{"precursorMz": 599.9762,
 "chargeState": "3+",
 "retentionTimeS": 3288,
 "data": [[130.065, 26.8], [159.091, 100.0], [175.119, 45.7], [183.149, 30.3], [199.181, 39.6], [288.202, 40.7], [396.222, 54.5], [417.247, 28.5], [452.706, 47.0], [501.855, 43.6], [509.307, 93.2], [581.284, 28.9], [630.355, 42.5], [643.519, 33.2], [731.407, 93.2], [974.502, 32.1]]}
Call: PIANLWENETNVELR [high, 99%]
Error: +0.6 ppm
Share of listed intensity explained: 72%
Backbone bonds with an ion: 8 of 14
Order taken from the database: P1-N4, W6-E7, N8-E9, N11-V12
Peak labels: imm. W 159.091, b5 509.307, y6 731.407, b4 396.222, y1 175.119, y5 630.355, y2 288.202, y8 974.502, a2 183.149, y3 417.247

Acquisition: The sample comes from Saccharomyces cerevisiae. IgG affinity purification of protein A-tagged NAT subunits with ribosomes; overnight trypsin digestion; nanoLC C18 50 cm column, 98 min gradient; Q Exactive Plus, positive mode, Top20 data-dependent HCD. The sample: strain: BY4741; material: cells; genotype: ARD1-protein A tagged; treatment: bait Ard1p (NatA); extract: IgG affinity purification of translating ribosomes (sel-TRAP). Cleavage enzyme: trypsin. The technique used to fragment the peptides was HCD.